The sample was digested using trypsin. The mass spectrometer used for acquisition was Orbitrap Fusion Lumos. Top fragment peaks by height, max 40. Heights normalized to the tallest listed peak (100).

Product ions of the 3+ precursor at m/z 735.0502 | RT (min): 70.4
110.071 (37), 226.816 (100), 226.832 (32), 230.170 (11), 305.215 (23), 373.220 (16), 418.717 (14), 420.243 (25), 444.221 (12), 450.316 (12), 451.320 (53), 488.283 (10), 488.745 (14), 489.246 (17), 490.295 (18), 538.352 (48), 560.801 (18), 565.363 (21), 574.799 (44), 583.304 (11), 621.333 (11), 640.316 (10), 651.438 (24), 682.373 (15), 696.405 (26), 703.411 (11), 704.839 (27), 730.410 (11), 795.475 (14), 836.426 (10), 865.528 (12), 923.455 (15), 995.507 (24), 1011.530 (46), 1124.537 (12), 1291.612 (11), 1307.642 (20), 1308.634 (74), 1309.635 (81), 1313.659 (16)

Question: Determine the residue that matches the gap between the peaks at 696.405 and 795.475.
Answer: The separation is 99.070, consistent with valine (V) at residue mass 99.068.

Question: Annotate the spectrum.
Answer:
110.071  imm. H
305.215  cleaved tag
420.243  b1
451.320  y1
565.363  y2
574.799  b7 2+
583.304  b2
640.316  b8 2+
682.373  b3
696.405  y3
704.839  b9 2+
795.475  y4
1011.530  b6
1307.642  y8

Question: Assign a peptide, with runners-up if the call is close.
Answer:
1) [+304.2071]-N[+0.9840]YVTLDHMEVMNK[+304.2071]: firm

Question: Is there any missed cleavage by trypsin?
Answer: Missed sites: 0.

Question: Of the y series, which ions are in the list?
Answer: y1, y2, y3, y4 and y8.

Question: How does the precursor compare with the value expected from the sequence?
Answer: Theoretical m/z = 735.0509, thus error = -1.0 ppm.

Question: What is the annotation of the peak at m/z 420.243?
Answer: m/z 420.243 is assigned as b1, that is, the first residue (N), charge 1+.